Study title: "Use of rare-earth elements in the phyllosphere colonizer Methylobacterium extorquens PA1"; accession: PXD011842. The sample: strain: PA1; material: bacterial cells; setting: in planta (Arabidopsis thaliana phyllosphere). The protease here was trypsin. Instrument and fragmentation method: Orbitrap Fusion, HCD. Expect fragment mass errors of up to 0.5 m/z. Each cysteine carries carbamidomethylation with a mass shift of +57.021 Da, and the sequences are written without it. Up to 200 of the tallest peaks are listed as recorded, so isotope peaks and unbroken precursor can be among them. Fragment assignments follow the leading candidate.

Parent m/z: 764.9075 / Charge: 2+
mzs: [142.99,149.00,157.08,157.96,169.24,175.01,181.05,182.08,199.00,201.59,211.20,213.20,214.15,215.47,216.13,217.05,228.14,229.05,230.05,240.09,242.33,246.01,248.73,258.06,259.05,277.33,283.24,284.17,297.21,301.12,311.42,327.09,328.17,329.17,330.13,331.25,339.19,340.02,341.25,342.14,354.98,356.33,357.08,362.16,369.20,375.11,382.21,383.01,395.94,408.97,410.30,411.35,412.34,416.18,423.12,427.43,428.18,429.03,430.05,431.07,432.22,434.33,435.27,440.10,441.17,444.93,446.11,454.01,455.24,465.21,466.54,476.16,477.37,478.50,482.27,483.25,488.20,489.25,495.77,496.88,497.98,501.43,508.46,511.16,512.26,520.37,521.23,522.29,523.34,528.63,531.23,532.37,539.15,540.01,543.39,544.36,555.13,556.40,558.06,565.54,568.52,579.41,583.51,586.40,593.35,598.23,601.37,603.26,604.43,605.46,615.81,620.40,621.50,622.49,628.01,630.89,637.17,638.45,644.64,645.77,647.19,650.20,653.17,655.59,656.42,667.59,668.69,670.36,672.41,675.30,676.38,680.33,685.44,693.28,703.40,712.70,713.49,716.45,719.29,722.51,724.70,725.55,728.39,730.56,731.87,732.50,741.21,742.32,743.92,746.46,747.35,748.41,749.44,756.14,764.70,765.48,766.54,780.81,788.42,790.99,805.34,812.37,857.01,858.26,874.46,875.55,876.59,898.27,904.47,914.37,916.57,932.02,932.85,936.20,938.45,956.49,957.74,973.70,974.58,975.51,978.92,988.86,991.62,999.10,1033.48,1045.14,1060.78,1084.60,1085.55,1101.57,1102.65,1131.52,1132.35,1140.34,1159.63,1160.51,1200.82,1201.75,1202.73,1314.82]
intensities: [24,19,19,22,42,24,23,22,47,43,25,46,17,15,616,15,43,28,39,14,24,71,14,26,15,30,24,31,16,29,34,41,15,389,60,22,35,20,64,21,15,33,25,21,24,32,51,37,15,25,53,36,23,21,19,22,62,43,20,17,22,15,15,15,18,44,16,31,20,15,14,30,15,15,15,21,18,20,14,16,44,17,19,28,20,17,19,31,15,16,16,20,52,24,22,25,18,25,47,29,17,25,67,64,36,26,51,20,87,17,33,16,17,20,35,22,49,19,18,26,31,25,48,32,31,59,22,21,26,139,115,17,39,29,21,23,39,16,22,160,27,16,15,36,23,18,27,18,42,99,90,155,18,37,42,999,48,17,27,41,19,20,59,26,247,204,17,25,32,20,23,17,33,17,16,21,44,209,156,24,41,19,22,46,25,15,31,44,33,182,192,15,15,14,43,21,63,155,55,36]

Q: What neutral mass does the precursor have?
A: Subtract 1.00728 from the m/z and multiply the result by 2: 1527.800 Da.

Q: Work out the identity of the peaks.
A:
m/z 246.01: y2 +AR
m/z 604.43: y5 +QTE
m/z 675.30: y6 +A
m/z 746.46: y7 +A
m/z 874.46: y8 +Q
m/z 973.70: y9 +V
m/z 1101.57: y10 +Q
m/z 1200.82: y11 +V
m/z 216.13: b2 +SQ
m/z 329.17: b3 +I
m/z 428.18: b4 +V
m/z 556.40: b5 +Q
m/z 586.40: y5-H2O
m/z 410.30: b4-H2O
m/z 539.15: b5-NH3
m/z 638.45: b6-NH3
m/z 540.01: b5-NH3 iso1
m/z 605.46: y5 iso1
m/z 974.58: y9 iso1

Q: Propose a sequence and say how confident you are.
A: SQIVQVQAAQTEAR
Match probability: 99%

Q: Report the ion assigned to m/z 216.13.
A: The identity of the m/z 216.13 peak is b2: the first 2 residues (SQ), charge 1+.

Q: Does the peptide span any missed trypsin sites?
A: There are none.

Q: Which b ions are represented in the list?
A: b2, b3, b4 and b5.